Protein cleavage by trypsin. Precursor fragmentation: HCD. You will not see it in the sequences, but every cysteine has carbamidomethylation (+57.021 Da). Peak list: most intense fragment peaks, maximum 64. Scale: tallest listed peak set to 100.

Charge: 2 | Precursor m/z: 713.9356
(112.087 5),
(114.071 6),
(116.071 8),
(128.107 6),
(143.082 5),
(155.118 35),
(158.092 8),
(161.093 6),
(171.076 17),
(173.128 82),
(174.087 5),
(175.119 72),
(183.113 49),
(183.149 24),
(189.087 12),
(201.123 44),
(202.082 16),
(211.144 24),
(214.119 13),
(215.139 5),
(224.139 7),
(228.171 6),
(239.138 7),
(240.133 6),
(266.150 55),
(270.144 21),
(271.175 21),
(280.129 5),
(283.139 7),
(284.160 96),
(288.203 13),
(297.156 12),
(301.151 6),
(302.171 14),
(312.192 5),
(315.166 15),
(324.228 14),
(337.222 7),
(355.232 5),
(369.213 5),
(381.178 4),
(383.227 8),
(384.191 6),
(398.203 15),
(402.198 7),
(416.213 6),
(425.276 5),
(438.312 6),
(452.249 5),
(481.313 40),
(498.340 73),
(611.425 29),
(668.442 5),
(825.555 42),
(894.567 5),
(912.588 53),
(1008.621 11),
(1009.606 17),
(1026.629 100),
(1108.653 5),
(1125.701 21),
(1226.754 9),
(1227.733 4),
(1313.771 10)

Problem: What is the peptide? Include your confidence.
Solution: ISTVNSLTLPILR (firm, 99%)

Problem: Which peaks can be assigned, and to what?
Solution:
112.087	immonium R-NH3
158.092	y1-NH3
161.093	int(ST-CO)
171.076	int(ST-H2O)
173.128	a2
174.087	int(NS-CO)
175.119	y1
183.113	b2-H2O
183.149	int(LP-CO)
189.087	int(ST)
201.123	b2
202.082	int(NS)
211.144	int(LP)
214.119	int(VN)
215.139	int(LT)
271.175	y2-NH3
283.139	int(VNS-H2O)
284.160	b3-H2O
288.203	y2
297.156	int(TVN-H2O)
301.151	int(VNS)
302.171	b3
312.192	int(TLP)
315.166	int(TVN)
324.228	int(LPI)
383.227	b4-H2O
402.198	int(STVN)
416.213	int(NSLT)
425.276	int(LTLP)
481.313	y4-NH3
498.340	y4
611.425	y5
825.555	y7
912.588	y8
1008.621	y9-H2O
1009.606	y9-NH3
1026.629	y9
1125.701	y10
1226.754	y11
1313.771	y12